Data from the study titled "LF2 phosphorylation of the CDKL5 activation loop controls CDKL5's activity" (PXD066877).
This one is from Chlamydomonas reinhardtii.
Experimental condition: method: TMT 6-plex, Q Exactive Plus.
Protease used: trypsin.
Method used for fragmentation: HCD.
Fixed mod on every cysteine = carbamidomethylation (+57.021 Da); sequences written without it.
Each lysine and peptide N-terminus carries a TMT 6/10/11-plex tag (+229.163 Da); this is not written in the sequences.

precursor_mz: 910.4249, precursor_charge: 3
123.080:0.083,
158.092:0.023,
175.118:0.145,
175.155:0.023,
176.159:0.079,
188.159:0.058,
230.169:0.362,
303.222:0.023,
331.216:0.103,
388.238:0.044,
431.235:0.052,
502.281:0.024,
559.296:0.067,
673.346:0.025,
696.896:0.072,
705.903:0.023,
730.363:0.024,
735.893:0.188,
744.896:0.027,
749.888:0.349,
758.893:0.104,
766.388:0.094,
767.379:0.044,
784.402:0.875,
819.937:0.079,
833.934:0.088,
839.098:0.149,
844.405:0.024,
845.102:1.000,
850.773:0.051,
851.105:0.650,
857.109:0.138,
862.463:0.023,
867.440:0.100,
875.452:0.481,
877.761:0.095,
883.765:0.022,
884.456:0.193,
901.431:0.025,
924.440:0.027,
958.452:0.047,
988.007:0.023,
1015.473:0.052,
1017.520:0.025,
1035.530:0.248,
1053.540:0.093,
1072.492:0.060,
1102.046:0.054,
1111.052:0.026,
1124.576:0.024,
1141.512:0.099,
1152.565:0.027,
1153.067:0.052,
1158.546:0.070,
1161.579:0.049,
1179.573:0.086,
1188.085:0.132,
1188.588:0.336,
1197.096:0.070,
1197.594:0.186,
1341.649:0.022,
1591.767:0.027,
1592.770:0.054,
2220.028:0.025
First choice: TGGGGGGGGGGGGGS[Phospho]KPAT[Phospho]PQQQQR, 0.99
Chemical formula: C98[13C]8H177N35[15N]2O43P2 | Monoisotopic mass: 2728.2485 Da | Error: +1.6 ppm | Explained intensity: 38% | Cleavages seen: 13 of 24 | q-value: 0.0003 | Protein match: Uncharacterized protein (CHLRE_15g639100v5, A0A2K3CWR1) | Taxon: Chlamydomonas reinhardtii | Measured neutral mass: 2728.253 Da
Annotation: 158.09 -> y(1)-NH3, 175.12 -> y(1), 230.17 -> tag ion, 303.22 -> a(1), 331.22 -> b(1), 388.24 -> b(2), 431.24 -> y(3), 502.28 -> b(4), 673.35 -> b(7), 696.90 -> y(10)-H3PO4²⁺, 730.36 -> b(8), 749.89 -> b(16)-H3PO4²⁺, 767.38 -> y(6)-NH3, 784.40 -> y(6), 833.93 -> b(18)-H3PO4²⁺, 844.41 -> b(10), 867.44 -> y(7)-H3PO4, 877.76 -> precursor-H3PO4³⁺, 901.43 -> b(11), 924.44 -> b(19)-H3PO4²⁺, 958.45 -> b(12), 1015.47 -> b(13), 1035.53 -> y(9)-H3PO4, 1072.49 -> b(14), 1141.51 -> b(15)-H3PO4